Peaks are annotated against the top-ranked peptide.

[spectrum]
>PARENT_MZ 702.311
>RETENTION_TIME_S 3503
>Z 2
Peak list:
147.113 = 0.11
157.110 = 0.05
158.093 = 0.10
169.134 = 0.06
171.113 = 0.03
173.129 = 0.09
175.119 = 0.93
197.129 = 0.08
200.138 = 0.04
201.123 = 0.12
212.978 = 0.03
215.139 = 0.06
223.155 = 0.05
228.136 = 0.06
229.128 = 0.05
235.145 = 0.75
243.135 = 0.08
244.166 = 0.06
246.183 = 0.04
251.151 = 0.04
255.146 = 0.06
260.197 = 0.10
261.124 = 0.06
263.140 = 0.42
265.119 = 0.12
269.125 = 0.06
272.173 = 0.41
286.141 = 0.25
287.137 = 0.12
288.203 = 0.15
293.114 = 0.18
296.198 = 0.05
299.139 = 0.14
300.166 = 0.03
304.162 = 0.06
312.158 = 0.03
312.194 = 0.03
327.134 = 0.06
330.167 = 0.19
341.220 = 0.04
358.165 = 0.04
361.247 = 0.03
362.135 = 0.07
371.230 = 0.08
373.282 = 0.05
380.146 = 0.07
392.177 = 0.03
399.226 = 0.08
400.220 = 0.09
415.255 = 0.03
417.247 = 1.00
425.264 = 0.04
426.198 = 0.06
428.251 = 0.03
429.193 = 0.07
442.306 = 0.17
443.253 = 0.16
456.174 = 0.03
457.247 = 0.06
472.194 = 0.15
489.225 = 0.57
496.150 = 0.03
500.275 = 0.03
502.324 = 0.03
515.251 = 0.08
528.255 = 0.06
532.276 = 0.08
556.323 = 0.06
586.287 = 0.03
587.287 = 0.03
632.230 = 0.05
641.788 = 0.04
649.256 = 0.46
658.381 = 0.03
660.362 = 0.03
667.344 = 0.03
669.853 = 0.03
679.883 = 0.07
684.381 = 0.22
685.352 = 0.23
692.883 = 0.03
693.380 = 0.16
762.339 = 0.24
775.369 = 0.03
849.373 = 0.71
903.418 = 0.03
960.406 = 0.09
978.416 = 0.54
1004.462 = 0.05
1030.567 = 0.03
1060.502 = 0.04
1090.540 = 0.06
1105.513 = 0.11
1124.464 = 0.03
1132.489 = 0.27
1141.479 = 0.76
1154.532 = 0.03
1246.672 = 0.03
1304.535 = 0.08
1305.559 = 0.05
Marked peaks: 175.12 y1 +R | 489.23 y4 +PGC(cam) | 649.26 y5 +C(cam) | 762.34 y6 +L | 849.37 y7 +S | 978.42 y8 +E | 1141.48 y9 +Y | 1304.54 y10 +Y | 263.14 b2 +VY | 157.11 y1-H2O | 158.09 y1-NH3 | 472.19 y4-NH3 | 632.23 y5-NH3 | 960.41 y8-H2O | 235.15 a2 | 173.13 int(SL-CO) | 201.12 int(SL) | 265.12 int(YE-CO) | 293.11 int(YE) | 299.14 int(YY-CO) | 312.16 int(ESL-H2O) | 327.13 int(YY) | 330.17 int(ESL) | 362.14 int(YES-H2O) | 380.15 int(YES) | 456.17 int(YYE)
Match: VYYESLC(cam)PGC(cam)R
Match confidence: 99%
Molecular formula: C60H90N16O19S2; Calculated mass: 1402.6010 Da; Backbone bonds with an ion: 8 of 10; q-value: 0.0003; From protein: Gamma-interferon-inducible lysosomal thiol reductase (A0A8R1WJK2); Taxon: Bombyx mori; Measured neutral mass: 1402.607 Da; Residues the ladder does not order: P8-C10

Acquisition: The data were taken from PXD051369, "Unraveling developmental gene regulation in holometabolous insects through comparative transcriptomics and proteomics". Material from Bombyx mori was analysed. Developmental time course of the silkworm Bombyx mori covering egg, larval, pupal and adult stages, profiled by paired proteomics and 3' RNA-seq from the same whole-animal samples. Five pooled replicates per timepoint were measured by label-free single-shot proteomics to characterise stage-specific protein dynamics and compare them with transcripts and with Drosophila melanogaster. Sample conditions: material: whole animal; time: pupa, day 3 post-pupation; stage: pupa. Protein cleavage by trypsin. Recorded with HCD fragmentation (instrument: Orbitrap Exploris 480).